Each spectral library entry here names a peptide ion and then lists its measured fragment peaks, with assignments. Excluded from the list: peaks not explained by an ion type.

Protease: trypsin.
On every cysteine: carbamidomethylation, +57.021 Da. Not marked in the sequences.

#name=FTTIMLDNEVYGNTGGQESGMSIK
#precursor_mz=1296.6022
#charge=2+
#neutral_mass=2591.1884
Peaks
147.11 | 12 "y1"
187.14 | 10 "int TI-CO"
215.14 | 9 "int TI"
231.11 | 12 "b2-H2O"
245.13 | 8 "int IM"
332.16 | 61 "b3-H2O"
346.18 | 9 "int TIM"
347.23 | 33 "y3"
350.17 | 15 "b3"
435.26 | 13 "a4"
445.24 | 34 "b4-H2O"
463.25 | 16 "b4"
478.27 | 9 "y4"
535.29 | 23 "y5"
566.30 | 9 "a5"
576.28 | 19 "b5-H2O"
594.29 | 13 "b5"
622.32 | 45 "y6"
751.36 | 24 "y7"
822.40 | 8 "b7"
936.45 | 22 "b8"
993.47 | 44 "y10"
1048.47 | 10 "b9-NH3"
1065.49 | 18 "b9"
1094.51 | 33 "y11"
1208.55 | 23 "y12"
1248.56 | 10 "y13-NH3"
1265.58 | 100 "y13"
1411.62 | 10 "y14-NH3"
1428.64 | 96 "y14"
1527.71 | 35 "y15"
1656.75 | 12 "b15"
1770.78 | 12 "y17"
1885.83 | 12 "y18"
END
Estimated confidence: 99%

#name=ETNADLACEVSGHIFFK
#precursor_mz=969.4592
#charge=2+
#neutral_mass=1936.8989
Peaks
110.07 | 33 "immonium H"
120.08 | 44 "immonium F"
129.10 | 65 "y1-H2O"
130.09 | 35 "y1-NH3"
147.11 | 57 "y1"
186.09 | 33 "int NA"
294.18 | 31 "y2"
327.13 | 54 "b3-H2O"
345.14 | 24 "b3"
398.16 | 29 "b4-H2O"
441.25 | 37 "y3"
513.19 | 39 "b5-H2O"
748.41 | 25 "y6"
835.45 | 52 "y7"
934.51 | 31 "y8"
1063.56 | 35 "y9"
1223.59 | 90 "y10"
1294.62 | 100 "y11"
1407.71 | 30 "y12"
1522.73 | 29 "y13"
END
Estimated confidence: 99%

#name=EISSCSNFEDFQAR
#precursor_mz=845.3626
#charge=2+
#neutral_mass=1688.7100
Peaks
133.04 | 22 "immonium C(cam)"
147.08 | 6 "int SS-CO"
157.06 | 7 "int SS-H2O"
175.07 | 5 "int SS"
175.12 | 18 "y1"
215.14 | 100 "a2"
225.12 | 16 "b2-H2O"
243.13 | 26 "b2"
246.16 | 24 "y2"
248.07 | 11 "int SC"
312.15 | 29 "b3-H2O"
330.17 | 5 "b3"
374.21 | 19 "y3"
399.19 | 7 "b4-H2O"
521.28 | 53 "y4"
559.22 | 5 "b5-H2O"
628.75 | 5 "y10-NH3²⁺"
636.31 | 50 "y5"
765.35 | 71 "y6"
912.42 | 60 "y7"
1009.44 | 10 "y8-NH3"
1026.46 | 45 "y8"
1095.48 | 6 "y9-H2O"
1096.47 | 9 "y9-NH3"
1113.49 | 94 "y9"
1256.49 | 6 "y10-NH3"
1273.52 | 40 "y10"
1360.55 | 34 "y11"
1447.59 | 63 "y12"
END
Estimated confidence: 99%